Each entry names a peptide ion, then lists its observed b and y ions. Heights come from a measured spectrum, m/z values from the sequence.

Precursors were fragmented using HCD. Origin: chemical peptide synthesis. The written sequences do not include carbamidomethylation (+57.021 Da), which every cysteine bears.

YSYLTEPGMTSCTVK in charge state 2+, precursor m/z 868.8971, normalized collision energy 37
147.113 7 y1
246.181 3 y2
251.103 26 b2
347.229 6 y3
414.166 8 b3
490.731 3 y9(2+)
507.260 16 y4
594.292 20 y5
695.339 16 y6
826.380 3 y7
883.401 13 y8
980.454 100 y9
1109.497 7 y10
1210.544 16 y11
1323.628 3 y12

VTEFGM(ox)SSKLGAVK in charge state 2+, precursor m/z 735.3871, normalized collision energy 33
147.113 100 y1
201.123 86 b2
246.181 56 y2
317.218 15 y3
330.166 44 b3
374.240 65 y4
395.245 3 y8(2+)
468.763 11 y9(2+)
477.234 6 b4
487.324 43 y5
497.273 35 y10(2+)
534.256 6 b5
570.808 78 y11(2+)
577.282 2 b11(2+)
615.419 25 y6
635.329 30 y12(2+)
681.291 4 b6
685.853 36 y13(2+)
702.451 33 y7
768.323 3 b7
789.483 65 y8
936.518 16 y9
983.450 2 b9
993.540 62 y10
1096.534 2 b10
1140.608 31 y11
1153.556 2 b11
1224.593 7 b12
1269.651 13 y12
1370.698 4 y13

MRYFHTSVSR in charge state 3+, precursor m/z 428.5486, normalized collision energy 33
175.119 100 y1
262.151 19 y2
288.149 22 b2
343.683 4 y6(2+)
361.219 24 y3
368.173 13 b5(2+)
418.697 7 b6(2+)
448.251 93 y4
451.212 25 b3
462.213 3 b7(2+)
549.299 100 y5
555.263 4 b9(2+)
598.281 77 b4
686.358 5 y6
735.340 13 b5

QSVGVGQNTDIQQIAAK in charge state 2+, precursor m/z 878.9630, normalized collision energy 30
147.113 39 y1
216.098 37 b2
218.150 27 y2
289.187 50 y3
315.166 19 b3
372.188 34 b4
402.271 22 y4
530.330 28 y5
658.388 30 y6
1101.590 54 y10
1286.670 100 y12
1442.760 44 y14

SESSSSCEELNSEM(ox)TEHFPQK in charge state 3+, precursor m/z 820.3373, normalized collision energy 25
217.082 70 b2
304.114 11 b3
372.224 9 y3
519.293 4 y4
682.301 4 y11(2+)
738.843 4 y12(2+)
803.364 23 y13(2+)
867.886 15 y14(2+)
947.901 37 y15(2+)
991.417 50 y16(2+)
1034.933 51 y17(2+)
1078.449 43 y18(2+)
1121.965 100 y19(2+)
1363.595 4 y11